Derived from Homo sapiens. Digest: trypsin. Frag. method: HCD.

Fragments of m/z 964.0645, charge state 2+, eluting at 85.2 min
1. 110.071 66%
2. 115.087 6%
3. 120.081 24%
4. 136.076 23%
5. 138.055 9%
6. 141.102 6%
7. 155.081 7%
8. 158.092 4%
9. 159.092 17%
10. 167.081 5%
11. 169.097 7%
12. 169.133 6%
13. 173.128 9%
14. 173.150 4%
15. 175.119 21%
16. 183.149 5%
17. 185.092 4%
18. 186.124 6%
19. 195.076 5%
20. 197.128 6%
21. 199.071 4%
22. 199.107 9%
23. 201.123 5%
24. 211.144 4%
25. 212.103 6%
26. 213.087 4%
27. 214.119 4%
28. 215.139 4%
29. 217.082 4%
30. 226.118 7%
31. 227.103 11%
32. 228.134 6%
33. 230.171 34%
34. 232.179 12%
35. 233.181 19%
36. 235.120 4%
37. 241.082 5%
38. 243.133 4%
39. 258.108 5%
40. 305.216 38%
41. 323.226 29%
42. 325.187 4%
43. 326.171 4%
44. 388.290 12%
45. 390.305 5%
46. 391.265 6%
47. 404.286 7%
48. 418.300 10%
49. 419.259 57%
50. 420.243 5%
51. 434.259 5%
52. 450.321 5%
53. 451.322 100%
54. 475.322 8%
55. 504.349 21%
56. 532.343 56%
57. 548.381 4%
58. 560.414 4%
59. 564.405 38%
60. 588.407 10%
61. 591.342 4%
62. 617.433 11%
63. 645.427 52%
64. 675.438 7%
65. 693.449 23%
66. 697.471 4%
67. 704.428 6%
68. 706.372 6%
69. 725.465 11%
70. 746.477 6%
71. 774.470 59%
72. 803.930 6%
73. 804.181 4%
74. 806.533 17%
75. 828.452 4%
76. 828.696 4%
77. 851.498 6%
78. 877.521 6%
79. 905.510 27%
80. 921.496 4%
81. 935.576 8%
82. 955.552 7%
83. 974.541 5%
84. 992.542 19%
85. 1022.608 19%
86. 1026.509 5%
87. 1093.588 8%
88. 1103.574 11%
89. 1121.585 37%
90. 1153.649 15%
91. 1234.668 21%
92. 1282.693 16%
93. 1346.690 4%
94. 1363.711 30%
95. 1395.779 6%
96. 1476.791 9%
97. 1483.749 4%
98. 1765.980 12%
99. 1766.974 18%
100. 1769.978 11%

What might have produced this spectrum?
[TMTpro]-NLIEMSELEIK[TMTpro], probable, 90%

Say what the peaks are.
451.32 = y1 | 564.41 = y2 | 693.45 = y3 | 806.53 = y4 | 935.58 = y5 | 1022.61 = y6 | 1153.65 = y7 | 1282.69 = y8 | 1395.78 = y9 | 419.26 = b1 | 532.34 = b2 | 645.43 = b3 | 774.47 = b4 | 905.51 = b5 | 992.54 = b6 | 1121.59 = b7 | 1234.67 = b8 | 1363.71 = b9 | 1476.79 = b10 | 675.44 = y3-H2O | 974.54 = b6-H2O | 1103.57 = b7-H2O | 1346.69 = b9-NH3 | 391.27 = a1 | 504.35 = a2 | 617.43 = a3 | 746.48 = a4 | 877.52 = a5 | 1093.59 = a7 | 955.55 = precursor-NH3++ | 199.07 = int(SE-H2O) | 215.14 = int(IE-CO) | 217.08 = int(SE) | 243.13 = int(IE) | 305.22 = tag ion

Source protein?
Sorting nexin-5 (SNX5, Q9Y5X3), residues 375 to 385.

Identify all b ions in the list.
b1, b2, b3, b4, b5, b6, b7, b8, b9 and b10.

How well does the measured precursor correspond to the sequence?
The deviation from the calculated m/z of 964.0569 is +7.9 ppm.

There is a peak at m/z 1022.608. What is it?
The annotation at m/z 1022.608 is y6, which stands for the last 6 residues (SELEIK), charge 1+.